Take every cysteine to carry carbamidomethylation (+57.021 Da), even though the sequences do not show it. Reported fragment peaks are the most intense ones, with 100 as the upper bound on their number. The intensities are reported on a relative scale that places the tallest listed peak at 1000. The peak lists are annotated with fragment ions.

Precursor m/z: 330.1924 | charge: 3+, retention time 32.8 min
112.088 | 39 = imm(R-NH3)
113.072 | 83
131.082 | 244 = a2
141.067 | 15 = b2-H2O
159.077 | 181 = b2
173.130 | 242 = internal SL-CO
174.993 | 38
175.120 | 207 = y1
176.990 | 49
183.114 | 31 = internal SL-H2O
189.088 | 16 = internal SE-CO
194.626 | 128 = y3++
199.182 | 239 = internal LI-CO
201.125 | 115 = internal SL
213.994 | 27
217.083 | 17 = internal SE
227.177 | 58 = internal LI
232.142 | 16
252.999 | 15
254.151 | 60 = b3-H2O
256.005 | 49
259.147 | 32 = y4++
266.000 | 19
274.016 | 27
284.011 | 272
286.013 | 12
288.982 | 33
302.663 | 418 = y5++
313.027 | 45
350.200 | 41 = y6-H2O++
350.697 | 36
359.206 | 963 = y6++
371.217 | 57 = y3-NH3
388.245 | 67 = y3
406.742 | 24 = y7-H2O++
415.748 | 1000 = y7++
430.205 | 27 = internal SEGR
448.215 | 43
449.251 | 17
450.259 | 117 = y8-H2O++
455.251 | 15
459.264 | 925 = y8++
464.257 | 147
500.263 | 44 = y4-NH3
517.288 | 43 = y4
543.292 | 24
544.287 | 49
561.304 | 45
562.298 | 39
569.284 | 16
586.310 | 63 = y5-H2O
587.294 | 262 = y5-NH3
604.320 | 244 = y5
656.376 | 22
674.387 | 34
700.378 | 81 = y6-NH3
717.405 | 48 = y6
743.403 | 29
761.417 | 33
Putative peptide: ASLISEGRR (0.99)
Modifications: none | Formula: C40H73N15O14 | Calculated mass: 987.5461 Da | Share of listed intensity explained: 83% | From protein: Synaptotagmin-3 (SYT3, Q9BQG1) | Position in protein: 473-481 | Organism: Homo sapiens

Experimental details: Sample organism: Homo sapiens. The protease here was trypsin. Fragmentation method: HCD.